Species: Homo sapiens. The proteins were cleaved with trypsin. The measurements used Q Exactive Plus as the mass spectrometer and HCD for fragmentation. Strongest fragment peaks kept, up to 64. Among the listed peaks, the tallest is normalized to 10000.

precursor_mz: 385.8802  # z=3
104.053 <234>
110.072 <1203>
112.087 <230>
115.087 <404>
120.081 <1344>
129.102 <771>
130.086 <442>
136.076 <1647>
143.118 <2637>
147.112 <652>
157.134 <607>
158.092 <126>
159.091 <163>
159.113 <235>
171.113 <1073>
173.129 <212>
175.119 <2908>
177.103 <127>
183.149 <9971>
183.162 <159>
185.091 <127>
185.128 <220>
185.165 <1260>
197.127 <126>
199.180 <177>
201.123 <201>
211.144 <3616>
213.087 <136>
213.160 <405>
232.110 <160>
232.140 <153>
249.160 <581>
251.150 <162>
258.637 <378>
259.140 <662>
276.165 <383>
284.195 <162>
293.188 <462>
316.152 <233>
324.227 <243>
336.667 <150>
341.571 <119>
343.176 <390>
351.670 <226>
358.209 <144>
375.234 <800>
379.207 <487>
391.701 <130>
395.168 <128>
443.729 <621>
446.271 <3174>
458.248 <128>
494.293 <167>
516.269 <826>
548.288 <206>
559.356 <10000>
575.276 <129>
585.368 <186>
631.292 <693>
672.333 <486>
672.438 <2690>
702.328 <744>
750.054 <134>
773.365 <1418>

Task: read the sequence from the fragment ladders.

A precursor at m/z 385.8802 with charge 3+ means a neutral mass of 1154.619 Da.

y fragments, read from the C-terminus, starting with one water and one proton (19.018):
y1 175.119: +156.101 = R
y2 232.140: +57.021 = G
y3 379.207: +147.067 = F
y4 516.269: +137.062 = H
y5 631.292: +115.023 = maybe D
y6 702.328: +71.036 = A
y7 773.365: +71.037 = A
From the last y ion to the whole peptide (MH+): 382.26 = unidentified residues

Reading, N- to C-terminus: {382.26}AA{115.023}HFGR (unresolved stretches are given as masses).

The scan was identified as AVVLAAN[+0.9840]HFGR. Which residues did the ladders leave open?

- AVVL: calculated 382.258, observed 382.26
- N[+0.9840]: calculated 115.027, observed 115.023
Calculated mass 1154.620 Da; observed 1154.619 Da.

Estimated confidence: very strong
What each peak is:
175.119,y1
143.118,a2
773.365,y7
120.081,Imm-F
110.072,Imm-H
171.113,b2
516.269,y4
702.328,y6
631.292,y5
443.729,y8++
379.207,y3
258.637,y4++
316.152,y5++
112.087,Imm-R-NH3
351.670,y6++
284.195,int. VLA
232.140,y2
395.168,int. AAN[+0.9840]H
158.092,y1-NH3